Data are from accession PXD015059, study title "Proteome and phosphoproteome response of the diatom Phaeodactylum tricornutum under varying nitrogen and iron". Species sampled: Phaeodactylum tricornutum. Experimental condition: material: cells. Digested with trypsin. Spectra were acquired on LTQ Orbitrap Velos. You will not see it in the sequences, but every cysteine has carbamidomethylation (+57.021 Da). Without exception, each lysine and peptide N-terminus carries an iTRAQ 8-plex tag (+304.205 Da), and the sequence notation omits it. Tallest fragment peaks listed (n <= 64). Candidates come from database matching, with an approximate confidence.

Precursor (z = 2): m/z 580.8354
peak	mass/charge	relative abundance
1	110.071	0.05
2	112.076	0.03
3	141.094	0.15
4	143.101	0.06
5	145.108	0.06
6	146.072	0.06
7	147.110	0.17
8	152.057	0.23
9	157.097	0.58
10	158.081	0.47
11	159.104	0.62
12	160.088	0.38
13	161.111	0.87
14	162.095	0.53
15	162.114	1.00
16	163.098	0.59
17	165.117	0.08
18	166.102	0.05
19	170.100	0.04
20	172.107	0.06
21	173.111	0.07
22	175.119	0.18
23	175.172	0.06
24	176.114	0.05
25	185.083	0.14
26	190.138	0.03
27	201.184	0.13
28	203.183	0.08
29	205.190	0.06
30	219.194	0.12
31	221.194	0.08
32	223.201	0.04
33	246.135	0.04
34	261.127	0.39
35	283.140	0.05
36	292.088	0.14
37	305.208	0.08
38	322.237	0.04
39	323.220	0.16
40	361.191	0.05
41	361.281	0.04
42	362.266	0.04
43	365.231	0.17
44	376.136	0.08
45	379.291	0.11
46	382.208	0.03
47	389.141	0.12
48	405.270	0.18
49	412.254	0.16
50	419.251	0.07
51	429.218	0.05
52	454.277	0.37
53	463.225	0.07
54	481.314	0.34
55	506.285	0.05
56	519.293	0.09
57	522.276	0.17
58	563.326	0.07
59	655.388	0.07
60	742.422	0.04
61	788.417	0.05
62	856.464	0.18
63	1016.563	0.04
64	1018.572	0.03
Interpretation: NSPANVVR [very likely]
Modifications: only the fixed ones
Molecular formula: C42[13C]7H85N16[15N]O15
Precursor mass error: -4.6 ppm
Bonds covered: 4 of 7
Protein match: BRCT domain-containing protein (PTTT1_LOCUS44557, A0A8J9X8T1)
Taxon: Phaeodactylum tricornutum
Measured neutral mass: 1159.656 Da
Residues whose order the peaks leave open: P3-N5
Fragment annotation:
m/z 175.119: y1
m/z 419.251: b1
m/z 506.285: b2
m/z 655.388: y6
m/z 742.422: y7
m/z 788.417: b5